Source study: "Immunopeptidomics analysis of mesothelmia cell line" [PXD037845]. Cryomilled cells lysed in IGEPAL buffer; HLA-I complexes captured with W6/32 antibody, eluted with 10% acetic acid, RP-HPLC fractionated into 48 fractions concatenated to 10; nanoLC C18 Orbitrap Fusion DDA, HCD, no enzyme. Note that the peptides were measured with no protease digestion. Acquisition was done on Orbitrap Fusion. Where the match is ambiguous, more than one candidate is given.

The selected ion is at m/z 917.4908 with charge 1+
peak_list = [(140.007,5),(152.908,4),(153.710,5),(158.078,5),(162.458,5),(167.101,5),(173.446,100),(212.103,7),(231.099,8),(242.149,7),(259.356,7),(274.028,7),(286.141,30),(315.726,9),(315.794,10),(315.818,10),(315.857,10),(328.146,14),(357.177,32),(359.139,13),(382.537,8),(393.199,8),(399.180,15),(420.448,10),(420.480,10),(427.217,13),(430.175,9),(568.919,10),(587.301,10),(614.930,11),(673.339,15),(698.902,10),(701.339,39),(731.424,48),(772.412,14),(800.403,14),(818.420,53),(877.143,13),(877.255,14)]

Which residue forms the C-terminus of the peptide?
V = valine.

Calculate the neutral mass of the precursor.
The m/z less the proton mass (1.00728), all multiplied by 1, is 916.484 Da.

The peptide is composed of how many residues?
9 residues in total.

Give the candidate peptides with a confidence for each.
GEVAMGRVV, near certain, 98%

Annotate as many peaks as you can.
b3 (286.141) | b4 (357.177) | b7 (701.339) | y7 (731.424) | a8 (772.412) | b8 (800.403)

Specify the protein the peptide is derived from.
Protein RRP5 homolog (PDCD11, Q14690), residues 1230 to 1238.

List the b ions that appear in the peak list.
b3, b4, b7 and b8.

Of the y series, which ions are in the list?
y7.

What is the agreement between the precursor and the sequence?
The calculated m/z equals 917.4873; accordingly, the error equals +3.8 ppm.